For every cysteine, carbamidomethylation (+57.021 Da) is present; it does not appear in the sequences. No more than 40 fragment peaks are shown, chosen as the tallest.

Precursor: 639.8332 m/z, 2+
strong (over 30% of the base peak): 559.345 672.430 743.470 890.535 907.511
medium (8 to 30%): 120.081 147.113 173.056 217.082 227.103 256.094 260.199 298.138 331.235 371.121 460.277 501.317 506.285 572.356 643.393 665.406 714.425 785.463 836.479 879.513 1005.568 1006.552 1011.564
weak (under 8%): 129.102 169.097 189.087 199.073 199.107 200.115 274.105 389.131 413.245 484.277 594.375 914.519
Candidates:
1) GDTDFALVEALK (prob. 0.99)
Modifications: none | Monoisotopic mass: 1277.6503 Da | Explained intensity: 61% | Bonds covered: 10 of 11 | Source protein: GATOR complex protein DEPDC5 isoform X1 (LOC113504386, A0A7E5WNV1) | Protein positions: 896-907 | Neutral mass: 1277.652 Da | Residues the ladder does not order: G1-D2
Annotated peaks: y1 +K (147.113); y2 +L (260.199); y3 +A (331.235); y4 +E (460.277); y5 +V (559.345); y6 +L (672.430); y7 +A (743.470); y8 +F (890.535); y9 +D (1005.568); b2 +GD (173.056); b3 +T (274.105); b4 +D (389.131); y1-H2O (129.102); b3-H2O (256.094); b4-H2O (371.121); internal-DT-CO (189.087); internal-DT-H2O (199.073); internal-DT (217.082); imm F (120.081)

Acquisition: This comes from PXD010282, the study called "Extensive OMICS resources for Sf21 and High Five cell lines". The study covers Spodoptera frugiperda and Trichoplusia ni. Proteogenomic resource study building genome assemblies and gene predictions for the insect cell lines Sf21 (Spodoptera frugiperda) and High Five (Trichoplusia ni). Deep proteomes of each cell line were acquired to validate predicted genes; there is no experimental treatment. Sample conditions: strain: High Five; material: cells; extract: tryptic peptides, high pH reversed-phase prefractionated; method: MaxQuant Andromeda peak list, HCD FTMS. Digestion: trypsin. Fragments with a clear isotope pattern were recalculated as singly charged ions.